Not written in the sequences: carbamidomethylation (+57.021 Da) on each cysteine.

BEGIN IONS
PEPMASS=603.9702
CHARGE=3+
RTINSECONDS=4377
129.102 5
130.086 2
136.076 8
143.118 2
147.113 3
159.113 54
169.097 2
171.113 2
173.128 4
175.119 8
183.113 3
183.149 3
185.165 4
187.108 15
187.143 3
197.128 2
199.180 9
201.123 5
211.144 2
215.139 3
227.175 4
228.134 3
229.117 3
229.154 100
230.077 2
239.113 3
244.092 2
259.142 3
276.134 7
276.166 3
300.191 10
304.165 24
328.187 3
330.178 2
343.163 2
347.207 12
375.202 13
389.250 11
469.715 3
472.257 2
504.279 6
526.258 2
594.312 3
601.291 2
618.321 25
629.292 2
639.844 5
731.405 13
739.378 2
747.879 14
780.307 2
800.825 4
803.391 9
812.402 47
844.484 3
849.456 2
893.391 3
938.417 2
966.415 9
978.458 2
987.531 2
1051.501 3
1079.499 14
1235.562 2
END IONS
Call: SVETDRDYLINDLTR, near certain, 99%
Elemental formula: C76H124N22O29; Monoisotopic mass: 1808.8905 Da; Mass error: -0.9 ppm; Intensity explained: 55%; Bonds covered: 10 of 14; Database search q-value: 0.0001; Neutral mass: 1808.889 Da
Fragment annotation: 136.08 [immonium Y], 159.11 [a2], 169.10 [b2-H2O], 175.12 [y1], 187.11 [b2], 187.14 [internal-LT-CO], 197.13 [internal-LT-H2O], 199.18 [internal-LI-CO], 201.12 [internal-VE-CO], 215.14 [internal-LT], 227.18 [internal-LI], 228.13 [internal-IN], 229.12 [internal-VE], 230.08 [internal-ND], 259.14 [y2-NH3], 276.17 [y2], 343.16 [internal-IND], 389.25 [y3], 504.28 [y4], 601.29 [y5-NH3], 618.32 [y5], 639.84 [y10^2+], 731.41 [y6], 747.88 [y12^2+], 803.39 [y13-H2O^2+], 812.40 [y13^2+], 844.48 [y7], 938.42 [a8], 966.42 [b8], 1051.50 [a9], 1079.50 [b9]

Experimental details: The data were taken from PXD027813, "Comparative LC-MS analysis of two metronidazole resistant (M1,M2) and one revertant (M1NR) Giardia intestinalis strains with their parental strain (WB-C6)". The sample derives from Giardia lamblia ATCC 50803. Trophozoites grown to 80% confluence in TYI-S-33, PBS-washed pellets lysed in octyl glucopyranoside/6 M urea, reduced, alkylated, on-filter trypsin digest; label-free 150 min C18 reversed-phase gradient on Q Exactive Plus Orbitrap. Sample details: material: trophozoite cells; medium: TYI-S-33; strain: WB-C6; genotype: parental, metronidazole sensitive. The proteins had been digested by trypsin. Note that the data were acquired on Q Exactive Plus with HCD fragmentation.